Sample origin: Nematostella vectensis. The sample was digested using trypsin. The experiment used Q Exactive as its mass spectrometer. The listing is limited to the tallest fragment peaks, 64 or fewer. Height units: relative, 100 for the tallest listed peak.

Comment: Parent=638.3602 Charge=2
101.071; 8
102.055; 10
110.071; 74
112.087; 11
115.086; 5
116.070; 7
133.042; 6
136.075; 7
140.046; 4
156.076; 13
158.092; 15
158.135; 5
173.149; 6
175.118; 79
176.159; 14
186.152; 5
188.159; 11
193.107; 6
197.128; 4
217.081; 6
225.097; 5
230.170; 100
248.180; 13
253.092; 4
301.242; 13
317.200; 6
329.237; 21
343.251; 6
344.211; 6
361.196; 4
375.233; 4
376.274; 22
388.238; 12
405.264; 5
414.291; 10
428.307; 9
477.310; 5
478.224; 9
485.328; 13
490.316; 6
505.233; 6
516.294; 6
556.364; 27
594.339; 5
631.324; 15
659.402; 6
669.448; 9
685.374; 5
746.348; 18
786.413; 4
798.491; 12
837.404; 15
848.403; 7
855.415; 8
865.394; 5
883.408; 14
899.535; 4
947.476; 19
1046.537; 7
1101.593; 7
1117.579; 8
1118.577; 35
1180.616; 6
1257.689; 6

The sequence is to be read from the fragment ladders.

A precursor at m/z 638.3602 with charge 2+ means a neutral mass of 1274.706 Da.

The y series is read from the C-terminus and starts from water plus a proton (19.018):
y1 175.118: +156.100 = R
y 478.224: +303.106 = a gap (residues unknown)
y 848.403: +370.179 = a gap (residues unknown)
y 947.476: +99.073 = V
Step from the final y ion to the whole peptide (MH+): 328.24 = V with the terminal +229.16

b ladder, starting at 1.007 for a proton, read from the N-terminus:
b1 329.237: +328.230 = V with the terminal +229.16
b2 428.307: +99.070 = V
b3 556.364: +128.057 = Q
b4 669.448: +113.084 = L/I
b5 798.491: +129.043 = E
b6 899.535: +101.044 = T
b8 1101.593: +202.058 = possibly A + M, or D + S
What is left from the last b ion to MH+ less water: 156.11 = R

So far the sequence reads [+229.1629]-VVQLET<202.058>R, with masses in place of the unread parts. L is written for L/I.

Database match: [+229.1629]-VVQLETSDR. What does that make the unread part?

202.058: SD, 202.059 by calculation
Calculated mass 1274.703 Da; observed 1274.706 Da.

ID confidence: 99%
Fragment assignments: {"101.071": "imm Q", "102.055": "imm E", "112.087": "imm R-NH3", "158.092": "y1-NH3", "175.118": "y1", "230.170": "tag ion", "301.242": "a1", "329.237": "b1", "428.307": "b2", "478.224": "y4", "556.364": "b3", "669.448": "b4", "798.491": "b5", "848.403": "y7", "899.535": "b6", "947.476": "y8", "1101.593": "b8"}